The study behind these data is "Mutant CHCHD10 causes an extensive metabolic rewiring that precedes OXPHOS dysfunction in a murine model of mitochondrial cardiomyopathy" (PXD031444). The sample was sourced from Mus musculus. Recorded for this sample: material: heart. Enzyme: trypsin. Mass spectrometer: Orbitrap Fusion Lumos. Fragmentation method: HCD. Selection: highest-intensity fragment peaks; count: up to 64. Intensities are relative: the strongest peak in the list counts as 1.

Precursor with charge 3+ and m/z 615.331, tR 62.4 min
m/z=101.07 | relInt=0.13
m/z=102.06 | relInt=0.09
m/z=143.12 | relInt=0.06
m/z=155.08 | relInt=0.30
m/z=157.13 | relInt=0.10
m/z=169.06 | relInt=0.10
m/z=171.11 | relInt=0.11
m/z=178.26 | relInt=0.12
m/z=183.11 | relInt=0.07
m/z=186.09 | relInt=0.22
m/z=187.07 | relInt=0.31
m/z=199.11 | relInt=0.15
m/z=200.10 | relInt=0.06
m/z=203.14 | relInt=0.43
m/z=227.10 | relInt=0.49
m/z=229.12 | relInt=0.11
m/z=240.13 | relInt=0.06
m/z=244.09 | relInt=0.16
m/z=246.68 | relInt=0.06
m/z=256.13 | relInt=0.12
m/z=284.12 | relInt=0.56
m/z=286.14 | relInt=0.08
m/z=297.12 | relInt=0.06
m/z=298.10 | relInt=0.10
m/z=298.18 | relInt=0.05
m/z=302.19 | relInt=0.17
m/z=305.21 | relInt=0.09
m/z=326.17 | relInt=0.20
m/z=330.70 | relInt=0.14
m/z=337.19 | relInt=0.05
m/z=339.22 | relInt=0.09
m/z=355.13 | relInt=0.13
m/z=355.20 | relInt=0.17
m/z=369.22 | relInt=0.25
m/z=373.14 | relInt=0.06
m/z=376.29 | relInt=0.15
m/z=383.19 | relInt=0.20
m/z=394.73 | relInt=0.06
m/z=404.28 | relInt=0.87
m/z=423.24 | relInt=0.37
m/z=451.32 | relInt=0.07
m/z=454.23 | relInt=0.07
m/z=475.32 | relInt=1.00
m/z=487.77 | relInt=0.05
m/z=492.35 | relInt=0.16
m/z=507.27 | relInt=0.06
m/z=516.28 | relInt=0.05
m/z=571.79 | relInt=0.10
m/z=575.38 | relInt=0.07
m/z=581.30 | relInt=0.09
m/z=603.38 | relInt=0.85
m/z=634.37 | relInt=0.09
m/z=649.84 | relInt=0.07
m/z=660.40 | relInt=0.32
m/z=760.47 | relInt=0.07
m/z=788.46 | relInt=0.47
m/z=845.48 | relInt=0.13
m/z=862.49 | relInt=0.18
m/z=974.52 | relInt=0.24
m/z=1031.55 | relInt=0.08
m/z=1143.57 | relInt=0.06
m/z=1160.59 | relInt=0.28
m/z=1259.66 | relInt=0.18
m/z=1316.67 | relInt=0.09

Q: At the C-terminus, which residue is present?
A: Leucine or isoleucine, L/I.

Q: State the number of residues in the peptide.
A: The peptide has 16 residues.

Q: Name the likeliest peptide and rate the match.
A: (tmtpro)-VAQGQGEGEVGPEVAL (confidence 99%)

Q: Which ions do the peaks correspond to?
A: 101.07 [Imm-Q] | 102.06 [Imm-E] | 143.12 [VA-CO internal] | 155.08 [GP internal] | 169.06 [GE-H2O internal] | 171.11 [VA internal] | 186.09 [QG internal] | 187.07 [GE internal] | 199.11 [PE-CO internal] | 200.10 [AQ internal] | 203.14 [y2] | 227.10 [PE internal] | 229.12 [EV internal] | 244.09 [GEG internal] | 284.12 [GPE internal] | 286.14 [GEV internal] | 305.21 [cleaved tag] | 326.17 [PEV internal] | 373.14 [GEGE internal] | 376.29 [a1] | 383.19 [EVGP internal] | 404.28 [b1] | 475.32 [b2] | 575.38 [a3] | 603.38 [b3] | 660.40 [b4] | 760.47 [a5] | 788.46 [b5] | 845.48 [b6] | 974.52 [b7] | 1031.55 [b8] | 1143.57 [b9-NH3] | 1160.59 [b9] | 1259.66 [b10] | 1316.67 [b11]

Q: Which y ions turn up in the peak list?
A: y2.

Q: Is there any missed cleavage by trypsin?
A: None present.